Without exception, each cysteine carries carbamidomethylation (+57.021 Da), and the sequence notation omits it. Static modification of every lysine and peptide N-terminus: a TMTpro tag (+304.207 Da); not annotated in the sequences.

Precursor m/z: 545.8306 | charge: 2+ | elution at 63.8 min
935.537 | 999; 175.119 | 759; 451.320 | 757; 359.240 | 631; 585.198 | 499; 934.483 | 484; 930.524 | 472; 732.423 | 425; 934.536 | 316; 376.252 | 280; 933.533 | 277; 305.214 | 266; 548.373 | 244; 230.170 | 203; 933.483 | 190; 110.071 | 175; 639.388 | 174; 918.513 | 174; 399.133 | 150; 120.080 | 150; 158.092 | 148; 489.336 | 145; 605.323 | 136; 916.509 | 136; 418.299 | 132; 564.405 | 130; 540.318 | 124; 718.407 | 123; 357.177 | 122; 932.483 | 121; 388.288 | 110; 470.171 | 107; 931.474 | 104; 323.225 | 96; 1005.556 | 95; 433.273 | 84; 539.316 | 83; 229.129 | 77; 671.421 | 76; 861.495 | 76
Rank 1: ALQDLAR
Est. probability: 0.60
Alternative assignments: LANELAR (0.25)
Another sequence also explains some of the peaks.
Annotation, taking the likeliest candidate:
175.119 y1
359.240 y3
732.423 b4
376.252 b1
305.214 tag ion
158.092 y1-NH3
489.336 b2
357.177 int LQD
229.129 y2-NH3

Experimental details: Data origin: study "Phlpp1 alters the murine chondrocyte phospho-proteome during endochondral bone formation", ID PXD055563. Taxon: Mus musculus. The sample: material: chondrocytes; extract: total protein (unenriched); fraction: 04. Protease: trypsin. MS used: Orbitrap Fusion Lumos.